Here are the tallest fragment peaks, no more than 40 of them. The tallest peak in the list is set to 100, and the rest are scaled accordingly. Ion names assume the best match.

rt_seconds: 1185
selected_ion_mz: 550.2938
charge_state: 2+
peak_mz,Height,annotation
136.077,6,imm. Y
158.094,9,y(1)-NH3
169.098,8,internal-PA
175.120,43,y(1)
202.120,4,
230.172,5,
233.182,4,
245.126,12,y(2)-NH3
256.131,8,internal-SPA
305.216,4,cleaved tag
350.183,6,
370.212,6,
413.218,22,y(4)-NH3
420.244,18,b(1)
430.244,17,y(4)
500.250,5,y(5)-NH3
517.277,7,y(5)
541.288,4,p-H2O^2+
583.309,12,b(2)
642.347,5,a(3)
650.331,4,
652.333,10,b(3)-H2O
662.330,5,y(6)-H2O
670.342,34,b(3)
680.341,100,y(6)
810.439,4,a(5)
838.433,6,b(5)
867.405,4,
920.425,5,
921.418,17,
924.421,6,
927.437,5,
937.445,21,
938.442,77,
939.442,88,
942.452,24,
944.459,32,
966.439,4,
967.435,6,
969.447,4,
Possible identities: {"(+304.21)-DYSPASR": "99%"}
Molecular formula: C41[13C]7H75N11[15N]2O16
Precursor mass error: +9.1 ppm
Bonds covered: 5 of 6
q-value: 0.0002
From protein: Ankyrin repeat and IBR domain-containing protein 1 (Ankib1, Q6ZPS6)
Residues: 825-831
Organism: Mus musculus

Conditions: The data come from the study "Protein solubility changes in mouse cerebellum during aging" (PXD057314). The biological source of the sample is Mus musculus. The sample: run type: fraction series; material: cerebellum; fraction: 42. The digesting enzyme was trypsin. Fragmentation was carried out by HCD, with Orbitrap Exploris 480 as the instrument.